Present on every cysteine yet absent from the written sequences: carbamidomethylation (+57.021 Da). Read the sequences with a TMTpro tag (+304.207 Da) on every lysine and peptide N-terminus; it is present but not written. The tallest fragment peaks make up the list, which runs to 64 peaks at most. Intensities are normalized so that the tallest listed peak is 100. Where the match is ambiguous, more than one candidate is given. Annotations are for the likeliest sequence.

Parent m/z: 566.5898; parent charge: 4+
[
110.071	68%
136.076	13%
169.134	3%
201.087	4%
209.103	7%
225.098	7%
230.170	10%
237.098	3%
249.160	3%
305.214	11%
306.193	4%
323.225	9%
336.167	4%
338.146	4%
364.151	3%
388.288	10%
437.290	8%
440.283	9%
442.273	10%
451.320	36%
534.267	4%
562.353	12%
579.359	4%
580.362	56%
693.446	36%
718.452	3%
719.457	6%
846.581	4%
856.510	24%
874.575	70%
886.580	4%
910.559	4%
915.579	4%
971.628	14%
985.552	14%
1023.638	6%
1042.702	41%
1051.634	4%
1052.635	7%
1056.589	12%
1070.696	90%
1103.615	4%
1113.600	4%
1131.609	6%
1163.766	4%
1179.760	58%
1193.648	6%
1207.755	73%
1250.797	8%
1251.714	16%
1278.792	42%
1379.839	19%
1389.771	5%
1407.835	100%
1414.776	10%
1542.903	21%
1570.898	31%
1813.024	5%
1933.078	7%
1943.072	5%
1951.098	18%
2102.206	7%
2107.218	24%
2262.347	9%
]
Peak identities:
- y1, 451.32
- y2, 580.36
- y3, 693.45
- y4, 856.51
- y5, 985.55
- y6, 1056.59
- y7, 1193.65
- y9, 1389.77
- b1, 442.27
- b2, 874.58
- b3, 971.63
- b4, 1070.70
- b5, 1207.76
- b6, 1278.79
- b7, 1407.84
- b8, 1570.90
- b10, 1813.02
- y2-H2O, 562.35
- a2, 846.58
- a4, 1042.70
- a5, 1179.76
- a6, 1250.80
- a7, 1379.84
- a8, 1542.90
- int(AE), 201.09
- int(HA), 209.10
- int(HAE), 338.15
- int(AEY), 364.15
- int(PVHAE), 534.27
- imm H, 110.07
- imm Y, 136.08
- cleaved tag, 305.21
Ranked matches:
1) HKPVHAEYLEK (high, 99%)
Formula: C86[13C]21H170N20[15N]6O26
Calculated mass: 2262.3306 Da
Error: -0.2 ppm
Share of listed intensity explained: 80%
Neutral mass: 2262.330 Da
Termini: one end was not made by the enzyme

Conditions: Organism: Rattus norvegicus. The sample: material: hippocampus; time: young adult (8 weeks old at start); tmt mix: ethanol gavage and water gavage rats; fraction: 7. Proteins were proteolysed with trypsin. These spectra were measured on Q Exactive HF.